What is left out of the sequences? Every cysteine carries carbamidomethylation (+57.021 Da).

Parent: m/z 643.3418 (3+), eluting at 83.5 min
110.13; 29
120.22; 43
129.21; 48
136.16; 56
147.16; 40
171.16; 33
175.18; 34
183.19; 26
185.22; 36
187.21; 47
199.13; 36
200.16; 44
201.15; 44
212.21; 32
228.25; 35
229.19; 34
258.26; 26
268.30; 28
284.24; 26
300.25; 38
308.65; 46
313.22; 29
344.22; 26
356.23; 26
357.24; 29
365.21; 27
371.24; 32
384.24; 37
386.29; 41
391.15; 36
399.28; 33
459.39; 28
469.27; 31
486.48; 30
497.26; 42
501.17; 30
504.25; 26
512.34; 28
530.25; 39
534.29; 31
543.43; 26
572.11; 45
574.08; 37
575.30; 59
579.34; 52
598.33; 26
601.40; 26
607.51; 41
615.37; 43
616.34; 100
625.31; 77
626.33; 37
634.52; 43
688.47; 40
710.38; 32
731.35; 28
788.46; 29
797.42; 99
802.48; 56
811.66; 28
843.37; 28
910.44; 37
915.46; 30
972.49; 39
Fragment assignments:
616.34 y6
625.31 b6
136.16 immonium Y
572.11 b11++
607.51 b12++
972.49 b9
626.33 b6 13C
175.18 y1
313.22 b6++
788.46 b7
843.37 y9
268.30 b3
543.43 b10++
598.33 y6-H2O or b12-H2O++
183.19 a2
Shortlist: {"LPGVEEYIALGAVPGGTER": "90%"}
Molecular formula: C86H138N22O28
Monoisotopic mass: 1927.0051 Da
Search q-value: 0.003
Precursor neutral mass: 1927.004 Da

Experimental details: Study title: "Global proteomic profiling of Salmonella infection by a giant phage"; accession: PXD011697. Sample organism: Salmonella phage SPN3US. The proteins underwent trypsin digestion. Which instrument? Orbitrap Fusion Lumos. Low-resolution MS/MS; allow 0.5 m/z on fragment masses.